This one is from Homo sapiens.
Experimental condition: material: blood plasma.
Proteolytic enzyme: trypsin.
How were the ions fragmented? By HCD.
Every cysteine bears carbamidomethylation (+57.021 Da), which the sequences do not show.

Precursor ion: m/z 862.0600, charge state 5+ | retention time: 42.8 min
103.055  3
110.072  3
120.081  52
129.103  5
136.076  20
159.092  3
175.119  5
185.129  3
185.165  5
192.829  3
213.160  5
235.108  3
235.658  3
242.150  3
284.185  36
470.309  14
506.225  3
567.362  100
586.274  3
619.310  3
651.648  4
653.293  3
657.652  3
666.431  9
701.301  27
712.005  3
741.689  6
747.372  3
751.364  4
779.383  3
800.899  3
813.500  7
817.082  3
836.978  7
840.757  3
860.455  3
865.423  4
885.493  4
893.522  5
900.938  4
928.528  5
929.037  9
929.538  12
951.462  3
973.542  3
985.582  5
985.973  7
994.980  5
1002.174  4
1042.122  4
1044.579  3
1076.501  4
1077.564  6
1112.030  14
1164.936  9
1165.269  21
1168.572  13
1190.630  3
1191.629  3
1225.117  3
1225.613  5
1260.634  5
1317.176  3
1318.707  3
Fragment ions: 120.08 imm F | 136.08 imm Y | 159.09 imm W | 175.12 y(1) | 185.13 AL internal | 235.11 YA internal | 235.66 y(4)++ | 242.15 QL internal | 284.19 y(5)++ | 470.31 y(4) | 506.23 YNVE internal | 567.36 y(5) | 586.27 b(4) | 666.43 y(6) | 701.30 b(5) | 741.69 b(19)+++ | 751.36 b(12)++ | 779.38 b(20)+++ | 800.90 b(13)++ | 813.50 y(7) | 817.08 b(21)+++ | 836.98 y(14)++ | 840.76 b(22)+++ | 865.42 b(14)++ | 893.52 y(15)++ | 900.94 b(15)++ | 928.53 y(8) | 929.04 y(16)++ | 929.54 y(16)++ iso1 | 951.46 b(16)++ | 973.54 y(26)+++ | 985.58 y(17)++ | 985.97 b(17)-H2O++ | 994.98 b(17)++ | 1042.12 y(18)++ | 1076.50 b(18)++ | 1077.56 b(28)+++ | 1112.03 b(19)++ | 1164.94 b(30)+++ | 1165.27 b(30)+++ iso1 | 1168.57 b(20)++ | 1190.63 y(10) | 1191.63 y(10) iso1 | 1225.12 b(21)++ | 1225.61 b(21)++ iso1 | 1260.63 b(22)++ | 1317.18 b(23)++
Top candidate: NRWEDPGKQLYNVEATSYALLALLQLKDFDFVPPVVR isolated at M+1 (confidence 90%)
Mods: none | Theoretical neutral mass: 4304.2634 Da | Explained intensity: 89% | Cleavages seen: 23 of 36 | Taxon: Homo sapiens | Measured neutral mass: 4305.264 Da (M+1 peak)